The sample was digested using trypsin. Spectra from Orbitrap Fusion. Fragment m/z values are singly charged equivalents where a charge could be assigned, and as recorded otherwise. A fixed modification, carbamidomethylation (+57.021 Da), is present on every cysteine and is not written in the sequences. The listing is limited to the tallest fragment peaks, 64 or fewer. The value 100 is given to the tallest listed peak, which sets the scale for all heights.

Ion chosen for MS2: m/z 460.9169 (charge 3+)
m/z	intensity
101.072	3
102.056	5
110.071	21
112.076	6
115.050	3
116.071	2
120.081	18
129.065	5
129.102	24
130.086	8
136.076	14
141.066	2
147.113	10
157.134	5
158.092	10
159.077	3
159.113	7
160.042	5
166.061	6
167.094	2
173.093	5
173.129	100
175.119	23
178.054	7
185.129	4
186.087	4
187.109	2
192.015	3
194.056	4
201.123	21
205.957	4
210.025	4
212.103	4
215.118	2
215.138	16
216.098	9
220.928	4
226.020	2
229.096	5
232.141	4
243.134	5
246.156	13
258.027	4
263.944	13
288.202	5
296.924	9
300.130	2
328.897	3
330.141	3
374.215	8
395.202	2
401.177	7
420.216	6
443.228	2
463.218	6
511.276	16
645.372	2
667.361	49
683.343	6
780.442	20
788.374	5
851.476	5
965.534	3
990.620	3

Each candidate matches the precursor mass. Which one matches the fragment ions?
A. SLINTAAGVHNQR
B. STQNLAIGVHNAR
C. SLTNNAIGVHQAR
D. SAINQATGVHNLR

SLTNNAIGVHQAR, option C. b and y ions that find a matching peak: 2 for A, 3 for B, 9 for C and 3 for D.

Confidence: near certain
Annotation:
y1+	175.119
y2+	246.156
y3+	374.215
y4+	511.276
y6+	667.361
y7+	780.442
y8+	851.476
y9+	965.534
b2+	201.123
y1-NH3+	158.092
a2+	173.129
internal AI-CO	157.134
internal AI	185.129
internal NA	186.087
internal LT	215.138
internal TN	216.098
internal NNA	300.130
internal TNN	330.141
internal TNNA	401.177
internal LTNN	443.228
immonium Q	101.072
immonium H	110.071